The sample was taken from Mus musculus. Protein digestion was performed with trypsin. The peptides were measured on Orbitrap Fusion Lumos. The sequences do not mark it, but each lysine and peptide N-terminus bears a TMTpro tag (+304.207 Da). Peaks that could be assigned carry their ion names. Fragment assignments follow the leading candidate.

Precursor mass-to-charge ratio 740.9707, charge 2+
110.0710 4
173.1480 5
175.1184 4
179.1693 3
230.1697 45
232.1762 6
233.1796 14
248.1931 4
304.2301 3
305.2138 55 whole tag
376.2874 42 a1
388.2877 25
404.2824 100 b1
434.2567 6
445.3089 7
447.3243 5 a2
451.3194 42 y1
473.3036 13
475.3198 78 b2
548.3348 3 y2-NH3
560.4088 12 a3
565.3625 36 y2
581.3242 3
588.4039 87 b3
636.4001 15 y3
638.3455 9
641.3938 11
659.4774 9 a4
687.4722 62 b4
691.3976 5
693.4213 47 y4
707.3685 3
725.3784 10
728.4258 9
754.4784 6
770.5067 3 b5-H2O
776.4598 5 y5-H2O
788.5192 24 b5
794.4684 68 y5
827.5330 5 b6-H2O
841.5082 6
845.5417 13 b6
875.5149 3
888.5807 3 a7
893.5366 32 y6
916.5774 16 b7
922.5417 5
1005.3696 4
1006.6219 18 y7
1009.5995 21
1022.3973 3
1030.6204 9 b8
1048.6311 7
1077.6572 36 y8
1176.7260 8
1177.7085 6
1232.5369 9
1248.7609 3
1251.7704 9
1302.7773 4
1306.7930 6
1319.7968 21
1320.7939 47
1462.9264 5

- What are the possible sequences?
  VALVTGANK
How sure: secure